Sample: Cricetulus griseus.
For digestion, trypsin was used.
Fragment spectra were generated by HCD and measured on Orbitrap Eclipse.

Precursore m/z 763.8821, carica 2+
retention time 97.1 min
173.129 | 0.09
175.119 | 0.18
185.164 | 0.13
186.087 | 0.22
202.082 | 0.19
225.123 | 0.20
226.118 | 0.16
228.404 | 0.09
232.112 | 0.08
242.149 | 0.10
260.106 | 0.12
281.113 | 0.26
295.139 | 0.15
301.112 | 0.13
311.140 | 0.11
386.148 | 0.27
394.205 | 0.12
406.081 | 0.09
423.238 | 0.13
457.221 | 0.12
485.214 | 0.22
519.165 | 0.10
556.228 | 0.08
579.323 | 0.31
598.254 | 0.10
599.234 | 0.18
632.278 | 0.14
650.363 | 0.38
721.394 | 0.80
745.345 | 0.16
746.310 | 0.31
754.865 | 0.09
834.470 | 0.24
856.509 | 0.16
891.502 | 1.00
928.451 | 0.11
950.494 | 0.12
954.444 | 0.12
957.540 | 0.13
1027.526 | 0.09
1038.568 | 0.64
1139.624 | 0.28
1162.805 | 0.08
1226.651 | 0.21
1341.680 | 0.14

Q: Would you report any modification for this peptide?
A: None to report.

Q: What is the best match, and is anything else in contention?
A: ANDSTFGLAAGVFTR, high, 99%

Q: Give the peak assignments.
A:
| m/z | ion |
|---|---|
| 175.12 | y1 |
| 423.24 | y3 |
| 579.32 | y5 |
| 650.36 | y6 |
| 721.39 | y7 |
| 834.47 | y8 |
| 891.50 | y9 |
| 1038.57 | y10 |
| 1139.62 | y11 |
| 1226.65 | y12 |
| 1341.68 | y13 |
| 186.09 | b2 |
| 301.11 | b3 |
| 754.87 | prec-H2O^2 |
| 242.15 | int GLA |